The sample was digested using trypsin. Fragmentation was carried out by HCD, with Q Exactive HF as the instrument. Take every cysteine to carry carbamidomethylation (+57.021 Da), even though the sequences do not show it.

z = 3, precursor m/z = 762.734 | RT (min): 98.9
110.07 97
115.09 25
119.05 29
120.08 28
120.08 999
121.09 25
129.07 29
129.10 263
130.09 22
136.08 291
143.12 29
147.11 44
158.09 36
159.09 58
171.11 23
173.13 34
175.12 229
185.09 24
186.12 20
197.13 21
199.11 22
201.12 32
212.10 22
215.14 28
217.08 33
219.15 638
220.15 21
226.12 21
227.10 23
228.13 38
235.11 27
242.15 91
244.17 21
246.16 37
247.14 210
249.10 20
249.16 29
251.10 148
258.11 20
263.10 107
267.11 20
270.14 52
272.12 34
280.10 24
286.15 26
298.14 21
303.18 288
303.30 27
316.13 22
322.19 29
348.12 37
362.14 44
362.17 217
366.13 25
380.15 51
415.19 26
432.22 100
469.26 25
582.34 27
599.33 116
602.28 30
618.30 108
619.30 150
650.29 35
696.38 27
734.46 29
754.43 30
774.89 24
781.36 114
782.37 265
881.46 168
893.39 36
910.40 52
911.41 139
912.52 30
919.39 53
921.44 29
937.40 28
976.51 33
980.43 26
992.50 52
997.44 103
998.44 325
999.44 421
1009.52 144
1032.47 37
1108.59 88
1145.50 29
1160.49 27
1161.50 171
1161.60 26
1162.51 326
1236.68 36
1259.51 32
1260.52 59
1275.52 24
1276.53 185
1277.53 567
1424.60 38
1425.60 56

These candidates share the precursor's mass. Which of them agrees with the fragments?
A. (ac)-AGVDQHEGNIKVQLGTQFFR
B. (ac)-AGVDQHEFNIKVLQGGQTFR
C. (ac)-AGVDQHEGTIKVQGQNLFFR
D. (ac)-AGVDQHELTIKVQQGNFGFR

C.

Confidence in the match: 90%
Ions assigned: 110.07 [imm H]; 120.08 [imm F]; 158.09 [y1-17]; 175.12 [y1]; 242.15 [a3]; 270.14 [b3]; 272.12 [int(GVD)]; 322.19 [y2]; 469.26 [y3]; 582.34 [y4]; 650.29 [b6]; 696.38 [y5]; 754.43 [y13^2]; 881.46 [y7]; 919.39 [b9-18]; 937.40 [b9]; 992.50 [y8-17]; 1009.52 [y8]; 1032.47 [b10-18]; 1108.59 [y9]; 1236.68 [y10]
Probably co-isolated: VFDYSEYWEGAR, 2+, precursor 761.34. Ions: 246.16 [y2]; 247.14 [b2]; 303.18 [y3]; 362.17 [b3]; 432.22 [y4]; 618.30 [y5]; 781.36 [y6]; 910.40 [y7]; 997.44 [y8]; 1275.52 [y10]